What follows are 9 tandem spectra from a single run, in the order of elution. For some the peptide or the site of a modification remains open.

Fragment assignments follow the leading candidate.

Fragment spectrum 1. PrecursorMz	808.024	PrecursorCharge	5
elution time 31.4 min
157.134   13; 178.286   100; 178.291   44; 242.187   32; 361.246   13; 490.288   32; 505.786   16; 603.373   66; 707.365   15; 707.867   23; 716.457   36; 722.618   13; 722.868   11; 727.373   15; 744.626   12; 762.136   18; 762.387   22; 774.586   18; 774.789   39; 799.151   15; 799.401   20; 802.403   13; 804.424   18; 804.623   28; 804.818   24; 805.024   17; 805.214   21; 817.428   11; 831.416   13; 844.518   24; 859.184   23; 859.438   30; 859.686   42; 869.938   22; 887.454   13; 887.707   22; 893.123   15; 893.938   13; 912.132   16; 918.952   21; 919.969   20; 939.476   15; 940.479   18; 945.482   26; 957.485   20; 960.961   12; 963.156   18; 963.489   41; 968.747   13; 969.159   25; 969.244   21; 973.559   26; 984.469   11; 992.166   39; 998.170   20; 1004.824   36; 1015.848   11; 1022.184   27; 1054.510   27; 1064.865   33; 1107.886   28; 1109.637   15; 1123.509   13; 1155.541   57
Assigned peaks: 242.19 y_2-H2O; 361.25 y_3; 490.29 y_4; 603.37 y_5; 716.46 y_6; 804.42 precursor-H2O^5; 804.62 precursor-NH3^5; 804.82 precursor-NH3^5+i; 805.02 precursor-NH3^5+2i; 844.52 y_7; 869.94 b_15^2; 945.48 b_26^3; 969.16 b_27^3; 973.56 y_8; 998.17 b_28^3; 1064.87 b_30^3
Putative peptide: VKESLE[+14.0157]QRPDVEQADVSITEAHVTGTASAEQLIETIK (5%); VKESLEQRPDVE[+14.0157]QADVSITEAHVTGTASAEQLIETIK (5%); VKE[+14.0157]SLEQRPDVEQADVSITEAHVTGTASAEQLIETIK (5%); VK[+14.0157]ESLEQRPDVEQADVSITEAHVTGTASAEQLIETIK (5%); another sequence or form (80%)

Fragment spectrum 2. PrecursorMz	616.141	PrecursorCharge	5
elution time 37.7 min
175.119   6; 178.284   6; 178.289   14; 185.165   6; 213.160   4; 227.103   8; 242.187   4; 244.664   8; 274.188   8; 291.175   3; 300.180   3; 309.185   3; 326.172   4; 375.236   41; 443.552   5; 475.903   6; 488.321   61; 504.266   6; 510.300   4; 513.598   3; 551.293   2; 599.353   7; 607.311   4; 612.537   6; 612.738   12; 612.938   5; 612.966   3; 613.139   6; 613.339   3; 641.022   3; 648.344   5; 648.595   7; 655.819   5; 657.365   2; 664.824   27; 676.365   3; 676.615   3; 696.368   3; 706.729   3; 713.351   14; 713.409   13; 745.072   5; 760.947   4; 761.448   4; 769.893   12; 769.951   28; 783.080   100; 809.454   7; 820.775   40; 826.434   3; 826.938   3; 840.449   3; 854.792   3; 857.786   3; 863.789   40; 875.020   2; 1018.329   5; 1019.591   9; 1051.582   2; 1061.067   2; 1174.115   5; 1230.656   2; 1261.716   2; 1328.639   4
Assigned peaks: 175.12 y_1; 227.10 b_2; 244.66 y_4^2; 274.19 y_2; 300.18 y_5-H2O^2; 309.19 y_5^2; 326.17 b_3; 375.24 y_3; 443.55 b_11^3; 475.90 b_12^3; 488.32 y_4; 513.60 b_13^3; 551.29 b_14^3; 599.35 y_5-H2O; 607.31 b_10^2; 612.54 precursor-H2O^5; 612.74 precursor-NH3^5; 612.94 precursor-NH3^5+i; 613.14 precursor-NH3^5+2i; 613.34 precursor-NH3^5+3i; 641.02 b_16^3; 655.82 b_11-H2O^2; 664.82 b_11^2; 713.35 b_12^2; 713.41 y_12^2; 760.95 y_13-H2O^2; 761.45 y_13-H2O^2+i; 769.89 b_13^2; 769.95 y_13^2; 783.08 b_20^3; 820.78 b_21^3; 826.43 b_14^2; 826.94 b_14^2+i; 840.45 b_7; 863.79 b_22^3; 875.02 y_15^2; 1174.12 b_20^2; 1230.66 b_21^2; 1328.64 b_11
Putative peptide: PEVKEEKPEFDPILLRPVDDLELTVR (99%)
Modified residues: none; Protein: DNA-directed RNA polymerase subunit alpha (rpoA, P0A7Z6); Taxon: Escherichia coli; Order taken from the database: P1-E2, K4-K7, P8-F10, L15-R16, P17-D20

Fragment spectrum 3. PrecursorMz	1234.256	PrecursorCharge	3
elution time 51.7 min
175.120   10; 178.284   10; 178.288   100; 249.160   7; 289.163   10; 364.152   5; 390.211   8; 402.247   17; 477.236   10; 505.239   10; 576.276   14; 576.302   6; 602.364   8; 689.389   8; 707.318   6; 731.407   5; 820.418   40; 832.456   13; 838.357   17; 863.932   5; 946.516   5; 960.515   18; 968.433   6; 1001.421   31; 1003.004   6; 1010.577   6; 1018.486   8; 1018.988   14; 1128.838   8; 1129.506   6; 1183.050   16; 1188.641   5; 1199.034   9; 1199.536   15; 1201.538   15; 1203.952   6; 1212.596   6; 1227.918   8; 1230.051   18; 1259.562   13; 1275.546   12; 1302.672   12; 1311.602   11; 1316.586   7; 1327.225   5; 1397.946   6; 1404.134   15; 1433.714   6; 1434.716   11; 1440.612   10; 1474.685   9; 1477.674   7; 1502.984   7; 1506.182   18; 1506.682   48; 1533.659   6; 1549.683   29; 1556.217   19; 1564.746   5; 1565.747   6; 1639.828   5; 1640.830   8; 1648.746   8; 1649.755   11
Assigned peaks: 175.12 y_1; 249.16 a_2; 477.24 b_4; 689.39 b_6; 820.42 y_17^2; 863.93 y_18^2; 946.52 y_9; 1010.58 y_11-CH4SO; 1227.92 precursor-H2O^3; 1404.13 y_28^2; 1477.67 y_29^2; 1506.18 y_30^2; 1506.68 y_30^2+i; 1639.83 y_17; 1640.83 y_17+i
Putative peptide: IYAELVGFGMSSDAYHMTSPPENGAGAALAM[+15.9949]ANALR isolated at M+1 (60%); another sequence or form (40%)

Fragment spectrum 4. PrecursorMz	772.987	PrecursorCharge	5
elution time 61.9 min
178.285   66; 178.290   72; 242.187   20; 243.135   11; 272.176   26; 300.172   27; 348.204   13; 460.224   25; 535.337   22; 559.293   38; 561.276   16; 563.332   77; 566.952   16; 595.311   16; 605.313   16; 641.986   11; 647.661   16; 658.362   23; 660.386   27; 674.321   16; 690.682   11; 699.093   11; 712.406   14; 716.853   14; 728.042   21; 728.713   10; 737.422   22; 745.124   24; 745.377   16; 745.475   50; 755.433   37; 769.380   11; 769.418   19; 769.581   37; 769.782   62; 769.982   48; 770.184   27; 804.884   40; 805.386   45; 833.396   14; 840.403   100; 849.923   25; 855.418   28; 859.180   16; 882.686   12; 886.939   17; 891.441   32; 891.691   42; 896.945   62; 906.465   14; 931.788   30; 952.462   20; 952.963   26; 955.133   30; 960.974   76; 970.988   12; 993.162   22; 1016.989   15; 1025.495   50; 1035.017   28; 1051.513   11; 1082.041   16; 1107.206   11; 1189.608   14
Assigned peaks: nothing assigned
Putative peptide: none found

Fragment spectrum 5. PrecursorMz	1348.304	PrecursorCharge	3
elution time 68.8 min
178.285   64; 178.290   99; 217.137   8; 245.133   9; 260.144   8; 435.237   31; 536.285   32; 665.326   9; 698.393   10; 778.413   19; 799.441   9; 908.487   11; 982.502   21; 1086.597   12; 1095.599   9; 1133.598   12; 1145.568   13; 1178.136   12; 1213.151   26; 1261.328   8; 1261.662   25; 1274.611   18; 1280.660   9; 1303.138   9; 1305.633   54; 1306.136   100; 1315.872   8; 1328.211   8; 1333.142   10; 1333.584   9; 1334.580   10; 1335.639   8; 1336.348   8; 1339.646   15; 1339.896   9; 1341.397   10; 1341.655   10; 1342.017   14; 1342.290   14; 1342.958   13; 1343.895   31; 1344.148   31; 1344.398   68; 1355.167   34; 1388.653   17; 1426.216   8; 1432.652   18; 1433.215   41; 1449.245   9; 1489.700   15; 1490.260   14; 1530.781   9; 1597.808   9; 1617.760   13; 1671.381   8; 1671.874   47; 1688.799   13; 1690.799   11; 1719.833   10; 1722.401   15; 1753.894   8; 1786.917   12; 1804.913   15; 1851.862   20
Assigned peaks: 217.14 a_2; 245.13 b_2; 908.49 y_8; 1133.60 y_10; 1280.66 y_11; 1305.63 y_23^2; 1306.14 y_23^2+i; 1333.58 b_12; 1334.58 b_12+i; 1342.29 precursor-NH3^3; 1355.17 y_24^2; 1432.65 b_13; 1433.22 y_26^2
Putative peptide: MIEAC[+57.0215]DENTIGVVPTFGVTYTGNYEFPQPLHDALDK isolated at M+1 (40%); MIEAC[+57.0215]DEN[+0.9840]TIGVVPTFGVTYTGNYEFPQPLHDALDK (10%); another sequence or form (50%)

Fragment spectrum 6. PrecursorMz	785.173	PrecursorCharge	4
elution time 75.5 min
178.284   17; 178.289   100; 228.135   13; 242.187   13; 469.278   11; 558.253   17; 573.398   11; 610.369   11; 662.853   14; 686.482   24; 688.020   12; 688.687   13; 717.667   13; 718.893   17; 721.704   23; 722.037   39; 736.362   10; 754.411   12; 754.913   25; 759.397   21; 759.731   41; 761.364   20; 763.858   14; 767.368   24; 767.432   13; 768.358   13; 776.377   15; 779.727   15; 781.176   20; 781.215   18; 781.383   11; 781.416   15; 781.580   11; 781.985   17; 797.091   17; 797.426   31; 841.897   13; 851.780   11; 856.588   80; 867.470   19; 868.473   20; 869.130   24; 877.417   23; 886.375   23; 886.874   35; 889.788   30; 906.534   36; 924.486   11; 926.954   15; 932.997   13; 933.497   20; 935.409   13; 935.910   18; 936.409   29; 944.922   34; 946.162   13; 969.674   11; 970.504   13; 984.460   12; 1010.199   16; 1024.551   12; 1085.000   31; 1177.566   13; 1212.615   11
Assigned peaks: 573.40 y_5; 686.48 y_6; 761.36 b_19^3; 841.90 b_13^2; 856.59 y_8; 877.42 b_14^2; 926.95 b_15^2; 969.67 y_9; 984.46 b_16^2; 1085.00 b_18^2
Putative peptide: HPLKDLDQQM[+15.9949]IEW[+31.9898]AVDSNIAVLVLLTK (30%); another sequence or form (70%)

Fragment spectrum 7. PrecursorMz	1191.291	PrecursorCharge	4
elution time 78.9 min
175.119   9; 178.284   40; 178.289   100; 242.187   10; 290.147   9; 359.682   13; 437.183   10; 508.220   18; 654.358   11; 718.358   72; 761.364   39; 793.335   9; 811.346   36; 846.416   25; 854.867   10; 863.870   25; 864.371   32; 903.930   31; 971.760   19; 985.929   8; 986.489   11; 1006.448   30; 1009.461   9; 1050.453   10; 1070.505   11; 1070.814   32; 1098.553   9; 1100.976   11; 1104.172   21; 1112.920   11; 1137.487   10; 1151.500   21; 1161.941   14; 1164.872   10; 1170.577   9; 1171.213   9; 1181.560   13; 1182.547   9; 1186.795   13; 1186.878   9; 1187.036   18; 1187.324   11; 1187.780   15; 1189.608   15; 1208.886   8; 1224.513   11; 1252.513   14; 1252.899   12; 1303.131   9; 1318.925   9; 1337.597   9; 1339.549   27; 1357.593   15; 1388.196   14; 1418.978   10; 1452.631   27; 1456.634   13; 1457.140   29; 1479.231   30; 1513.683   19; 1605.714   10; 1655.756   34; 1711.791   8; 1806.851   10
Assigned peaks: 175.12 y_1; 290.15 y_2; 359.68 y_6^2; 437.18 y_3; 508.22 y_4; 654.36 y_6-CH4SO; 718.36 y_6; 811.35 b_6-H2O; 846.42 y_7; 854.87 b_13-H2O^2; 863.87 b_13^2; 864.37 b_13^2+i; 985.93 b_15^2; 1006.45 y_8; 1050.45 b_16^2; 1070.51 b_8; 1070.81 b_27^3; 1100.98 b_17^2; 1137.49 y_9; 1151.50 b_18^2; 1208.89 b_31^3; 1252.51 y_10; 1339.55 y_11; 1452.63 y_12; 1456.63 b_24^2; 1457.14 b_24^2+i; 1605.71 b_27^2; 1711.79 b_29^2
Putative peptide: HDREQYQLFC[+57.0215]DSFPFETTPDQAQAINAVLSDMC[+57.0215]QPLAM[+15.9949]DR isolated at M+1 (85%); another sequence or form (15%)
Modified residues: carbamidomethylation on C10, carbamidomethylation on C33 and oxidation on M38; Protein: Transcription-repair-coupling factor (mfd, P30958); Taxon: Escherichia coli; Order taken from the database: H1-L8, F9-F13, P14-F15, P19-A24, I25-A27, P35-L36

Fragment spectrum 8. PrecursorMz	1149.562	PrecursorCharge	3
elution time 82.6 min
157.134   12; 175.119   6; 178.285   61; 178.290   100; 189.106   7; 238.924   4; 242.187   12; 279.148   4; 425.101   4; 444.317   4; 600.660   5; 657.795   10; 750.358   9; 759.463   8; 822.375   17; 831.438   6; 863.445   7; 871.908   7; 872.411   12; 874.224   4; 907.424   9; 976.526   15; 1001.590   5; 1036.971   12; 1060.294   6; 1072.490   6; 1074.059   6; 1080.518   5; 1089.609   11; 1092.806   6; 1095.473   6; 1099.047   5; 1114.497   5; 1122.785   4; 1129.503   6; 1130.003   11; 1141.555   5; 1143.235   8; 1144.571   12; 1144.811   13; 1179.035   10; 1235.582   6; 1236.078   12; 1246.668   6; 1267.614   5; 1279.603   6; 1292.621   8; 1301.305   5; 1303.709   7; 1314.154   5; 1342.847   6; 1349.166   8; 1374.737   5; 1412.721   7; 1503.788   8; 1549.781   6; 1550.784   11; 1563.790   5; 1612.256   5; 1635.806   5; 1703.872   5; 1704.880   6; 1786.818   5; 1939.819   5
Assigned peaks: 175.12 y_1; 750.36 y_6; 863.45 y_7; 872.41 b_16^2; 976.53 y_8; 1036.97 b_19^2; 1072.49 b_20^2; 1089.61 y_9; 1130.00 b_21^2; 1236.08 b_23^2; 1292.62 b_24^2; 1303.71 y_11; 1349.17 b_25^2; 1374.74 y_12; 1503.79 y_13; 1703.87 y_15; 1704.88 y_15+i
Putative peptide: M[+15.9949]ADLLDATHGYQ[-17.0265]LTDVAEEADVLLLNTC[+57.0215]SIR (30%); another sequence or form (70%)

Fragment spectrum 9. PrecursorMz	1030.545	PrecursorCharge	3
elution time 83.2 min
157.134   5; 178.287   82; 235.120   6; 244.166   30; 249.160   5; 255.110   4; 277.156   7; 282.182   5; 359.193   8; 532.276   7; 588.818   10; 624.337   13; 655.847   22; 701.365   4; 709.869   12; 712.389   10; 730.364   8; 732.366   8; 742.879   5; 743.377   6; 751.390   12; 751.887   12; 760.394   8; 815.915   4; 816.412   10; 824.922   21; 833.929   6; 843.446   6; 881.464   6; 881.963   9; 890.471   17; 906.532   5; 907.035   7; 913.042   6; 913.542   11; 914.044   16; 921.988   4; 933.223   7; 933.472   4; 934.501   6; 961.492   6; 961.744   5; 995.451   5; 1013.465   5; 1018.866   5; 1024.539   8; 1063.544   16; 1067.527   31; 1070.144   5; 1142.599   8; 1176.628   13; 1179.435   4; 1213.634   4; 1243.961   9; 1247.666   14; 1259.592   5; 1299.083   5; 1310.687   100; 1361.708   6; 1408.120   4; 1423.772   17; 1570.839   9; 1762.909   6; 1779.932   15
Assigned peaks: 235.12 b_2; 244.17 y_2; 282.18 int PLA; 359.19 y_3; 532.28 b_10^2; 588.82 b_11^2; 624.34 b_12^2; 655.85 y_12^2; 709.87 b_14^2; 712.39 y_13^2; 730.36 y_6; 751.39 b_15-H2O^2; 751.89 b_15-H2O^2+i; 760.39 b_15^2; 824.92 b_16-H2O^2; 833.93 b_16^2; 843.45 y_7; 881.46 b_17-H2O^2; 881.96 b_17-NH3^2; 890.47 b_17^2; 921.99 y_17^2; 934.50 b_9; 1024.54 precursor-H2O^3; 1063.54 b_10; 1142.60 y_10; 1176.63 b_11; 1213.63 y_11; 1247.67 b_12; 1310.69 y_12; 1361.71 b_13; 1423.77 y_13; 1570.84 y_14; 1762.91 b_17-NH3; 1779.93 b_17
Putative peptide: HPLAVSSLEELANGTFLPAIGEIDE[+14.0157]LDPK (60%); HPLAVSSLEELANGTFLPAIGEID[+14.0157]ELDPK (25%); another sequence or form (15%)
Protein: 2-oxoglutarate dehydrogenase E1 component (sucA, P0AFG5); Taxon: Escherichia coli

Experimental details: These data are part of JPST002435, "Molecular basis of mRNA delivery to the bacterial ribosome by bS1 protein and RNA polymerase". Sampled organism(s): Escherichia coli. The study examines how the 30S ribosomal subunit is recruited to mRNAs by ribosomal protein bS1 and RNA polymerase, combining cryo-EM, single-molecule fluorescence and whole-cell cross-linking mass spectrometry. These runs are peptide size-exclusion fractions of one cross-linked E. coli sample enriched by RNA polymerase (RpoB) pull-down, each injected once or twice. The sample: fraction: peptide SEC fraction 5. Digestion enzyme: trypsin. These are HCD spectra acquired on Orbitrap Fusion Lumos.